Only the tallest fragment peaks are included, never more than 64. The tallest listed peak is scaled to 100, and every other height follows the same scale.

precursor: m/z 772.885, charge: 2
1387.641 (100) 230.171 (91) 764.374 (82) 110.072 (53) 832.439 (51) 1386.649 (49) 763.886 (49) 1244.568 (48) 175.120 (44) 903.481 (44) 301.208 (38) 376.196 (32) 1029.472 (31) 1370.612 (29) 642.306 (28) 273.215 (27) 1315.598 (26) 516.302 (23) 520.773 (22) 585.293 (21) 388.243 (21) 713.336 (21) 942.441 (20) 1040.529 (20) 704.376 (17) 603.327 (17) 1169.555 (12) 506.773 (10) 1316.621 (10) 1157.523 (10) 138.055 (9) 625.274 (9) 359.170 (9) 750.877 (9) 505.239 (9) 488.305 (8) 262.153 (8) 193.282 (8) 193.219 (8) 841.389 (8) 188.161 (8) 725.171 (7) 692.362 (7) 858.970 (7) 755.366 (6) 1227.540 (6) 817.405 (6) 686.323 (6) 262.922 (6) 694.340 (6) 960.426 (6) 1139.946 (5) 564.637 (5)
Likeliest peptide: [TMT6plex]-ASQSTQAHENSR, very strong, 99%
Calculated monoisotopic mass: 1543.7542 Da
Bond coverage: 11 of 11
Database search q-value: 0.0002
Fragment matches:
1387.641 (100) [none] 230.171 (91) [tag ion] 764.374 (82) [prec-NH3 2+] 110.072 (53) [immonium H] 832.439 (51) [b6] 1386.649 (49) [none] 763.886 (49) [prec-H2O 2+] 1244.568 (48) [y11] 175.120 (44) [y1] 903.481 (44) [b7] 301.208 (38) [b1] 376.196 (32) [y3] 1029.472 (31) [y9] 1370.612 (29) [none] 642.306 (28) [y5] 273.215 (27) [a1] 1315.598 (26) [none] 516.302 (23) [b3] 520.773 (22) [b8 2+] 585.293 (21) [b9 2+] 388.243 (21) [b2] 713.336 (21) [y6] 942.441 (20) [y8] 1040.529 (20) [b8] 704.376 (17) [b5] 603.327 (17) [b4] 1169.555 (12) [none] 506.773 (10) [none] 1316.621 (10) [none] 1157.523 (10) [y10] 138.055 (9) [none] 625.274 (9) [y5-NH3] 359.170 (9) [y3-NH3] 750.877 (9) [none] 505.239 (9) [y4] 488.305 (8) [a3] 262.153 (8) [y2] 193.282 (8) [none] 193.219 (8) [none] 841.389 (8) [y7] 188.161 (8) [none] 725.171 (7) [none] 692.362 (7) [none] 858.970 (7) [none] 755.366 (6) [none] 1227.540 (6) [y11-NH3] 817.405 (6) [none] 686.323 (6) [none] 262.922 (6) [none] 694.340 (6) [none] 960.426 (6) [none] 1139.946 (5) [none] 564.637 (5) [none]

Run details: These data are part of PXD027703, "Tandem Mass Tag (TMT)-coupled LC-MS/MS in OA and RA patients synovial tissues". The origin of the sample is Homo sapiens. Recorded for this sample: run type: fraction series; material: synovial tissue; mixed groups: rheumatoid arthritis pools and osteoarthritis pools; extract: high pH reversed-phase peptide fraction. Cleavage enzyme: trypsin. Which instrument and fragmentation? Q Exactive and HCD.